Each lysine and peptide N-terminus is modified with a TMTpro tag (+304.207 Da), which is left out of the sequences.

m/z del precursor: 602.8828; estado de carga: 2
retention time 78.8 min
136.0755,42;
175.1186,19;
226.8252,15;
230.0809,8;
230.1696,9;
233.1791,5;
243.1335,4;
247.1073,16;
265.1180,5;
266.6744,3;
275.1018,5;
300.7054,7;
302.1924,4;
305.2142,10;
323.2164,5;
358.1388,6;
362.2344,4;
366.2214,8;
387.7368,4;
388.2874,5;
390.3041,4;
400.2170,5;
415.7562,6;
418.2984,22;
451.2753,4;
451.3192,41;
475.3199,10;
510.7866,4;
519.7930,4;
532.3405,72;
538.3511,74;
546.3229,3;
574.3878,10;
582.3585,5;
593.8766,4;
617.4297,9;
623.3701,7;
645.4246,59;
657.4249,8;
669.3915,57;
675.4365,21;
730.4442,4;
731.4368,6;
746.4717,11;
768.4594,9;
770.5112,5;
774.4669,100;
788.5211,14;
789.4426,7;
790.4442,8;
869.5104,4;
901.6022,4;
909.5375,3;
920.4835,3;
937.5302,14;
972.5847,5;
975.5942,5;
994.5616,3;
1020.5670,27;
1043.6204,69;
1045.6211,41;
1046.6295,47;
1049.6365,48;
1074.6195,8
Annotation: 175.12 [y1], 730.44 [y6], 362.23 [b1], 475.32 [b2], 574.39 [b3], 675.44 [b4], 788.52 [b5], 901.60 [b6], 400.22 [y3-NH3], 657.42 [b4-H2O], 770.51 [b5-H2O], 593.88 [p-H2O^2+], 305.21 [whole tag]
Peptide: GIVTLLER
Chance of being right: 90%
Mods: only the fixed ones
Calculated mass: 1203.7512 Da
Precursor error: -0.1 ppm
Intensity explained: 11%
Bond coverage: 7 of 7
Observed mass: 1203.751 Da
Residues the ladder does not order: none

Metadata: Protein cleavage by trypsin. Analysis was carried out on Orbitrap Fusion Lumos.